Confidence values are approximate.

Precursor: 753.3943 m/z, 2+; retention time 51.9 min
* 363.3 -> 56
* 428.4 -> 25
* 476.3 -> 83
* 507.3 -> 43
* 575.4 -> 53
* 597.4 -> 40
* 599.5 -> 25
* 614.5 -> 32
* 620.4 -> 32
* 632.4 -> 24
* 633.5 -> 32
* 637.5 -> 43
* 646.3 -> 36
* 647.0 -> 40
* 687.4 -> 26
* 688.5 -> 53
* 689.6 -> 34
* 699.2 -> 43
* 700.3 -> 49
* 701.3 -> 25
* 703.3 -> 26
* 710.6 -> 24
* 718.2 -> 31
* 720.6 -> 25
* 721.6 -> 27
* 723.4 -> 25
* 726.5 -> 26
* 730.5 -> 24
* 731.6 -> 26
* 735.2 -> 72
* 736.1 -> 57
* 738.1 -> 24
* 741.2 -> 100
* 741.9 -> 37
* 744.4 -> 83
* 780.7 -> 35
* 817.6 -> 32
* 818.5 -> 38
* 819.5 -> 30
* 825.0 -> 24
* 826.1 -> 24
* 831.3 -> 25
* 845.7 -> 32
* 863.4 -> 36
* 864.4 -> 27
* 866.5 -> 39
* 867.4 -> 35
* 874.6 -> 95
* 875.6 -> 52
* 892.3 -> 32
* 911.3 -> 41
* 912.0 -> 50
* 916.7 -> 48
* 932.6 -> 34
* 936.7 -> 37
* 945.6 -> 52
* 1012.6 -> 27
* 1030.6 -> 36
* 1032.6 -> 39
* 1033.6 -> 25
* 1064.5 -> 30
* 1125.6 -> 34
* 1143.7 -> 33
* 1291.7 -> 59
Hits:
1. TLGDSSAGELVLSTR | high
Modifications: none | Elemental formula: C62H108N18O25 | Intensity explained: 33% | Neutral mass: 1504.774 Da
Peak labels: y3+ = 363.3, y4+ = 476.3, y5+ = 575.4, b7+ = 632.4, y6+ = 688.5, y14++ = 703.3, precursor-H2O++ = 744.4, y7+ = 817.6, y8+ = 874.6, y8+ isotope = 875.6, y9+ = 945.6, b11-H2O+ = 1012.6, b11+ = 1030.6, y10+ = 1032.6, y10+ isotope = 1033.6, b12+ = 1143.7, y13+ = 1291.7

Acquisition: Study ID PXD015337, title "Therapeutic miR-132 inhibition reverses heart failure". organism=Rattus norvegicus. The sample: material: neonatal rat cardiomyocytes, membrane protein fraction. The protease used was trypsin. The experiment used Orbitrap Fusion Lumos as its mass spectrometer. Low-resolution MS/MS; allow 0.5 m/z on fragment masses.